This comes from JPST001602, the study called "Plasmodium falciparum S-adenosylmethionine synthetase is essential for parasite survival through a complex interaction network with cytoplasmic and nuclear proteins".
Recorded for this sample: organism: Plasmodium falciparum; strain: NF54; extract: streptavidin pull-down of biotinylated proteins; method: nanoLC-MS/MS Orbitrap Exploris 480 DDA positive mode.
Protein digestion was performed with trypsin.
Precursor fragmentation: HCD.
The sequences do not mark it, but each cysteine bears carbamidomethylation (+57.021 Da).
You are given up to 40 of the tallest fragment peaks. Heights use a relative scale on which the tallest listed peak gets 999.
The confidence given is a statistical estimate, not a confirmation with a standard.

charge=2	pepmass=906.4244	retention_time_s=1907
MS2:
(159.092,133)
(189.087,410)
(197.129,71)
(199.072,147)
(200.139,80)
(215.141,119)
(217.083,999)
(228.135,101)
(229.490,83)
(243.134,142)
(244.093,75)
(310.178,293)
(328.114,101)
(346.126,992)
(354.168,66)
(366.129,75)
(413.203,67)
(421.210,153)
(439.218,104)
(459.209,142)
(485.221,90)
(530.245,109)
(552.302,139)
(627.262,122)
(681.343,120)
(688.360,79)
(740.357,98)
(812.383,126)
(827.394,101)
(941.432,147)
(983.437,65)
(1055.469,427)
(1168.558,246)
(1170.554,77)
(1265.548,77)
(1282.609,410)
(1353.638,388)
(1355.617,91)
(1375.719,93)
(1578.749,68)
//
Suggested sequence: SEELANLNEMELEYK
How sure: 99%
Share of listed intensity explained: 86%
Bonds covered: 12 of 14
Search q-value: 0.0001
Precursor neutral mass: 1810.834 Da
Order not shown by the fragments: S1-E2, Y14-K15
Fragment annotation:
a2 189.087
b2-H2O 199.072
internal-NL-CO 200.139
internal-EL-CO 215.141
b2 217.083
internal-NL 228.135
internal-EL 243.134
internal-NE 244.093
y2 310.178
b3-H2O 328.114
b3 346.126
y3-H2O 421.210
y3 439.218
b4 459.209
b5 530.245
y4 552.302
b6-NH3 627.262
y5 681.343
b7-NH3 740.357
y6 812.383
y7 941.432
b9-NH3 983.437
y8 1055.469
y9 1168.558
y10 1282.609
y11 1353.638
b12-H2O 1355.617
y13-NH3 1578.749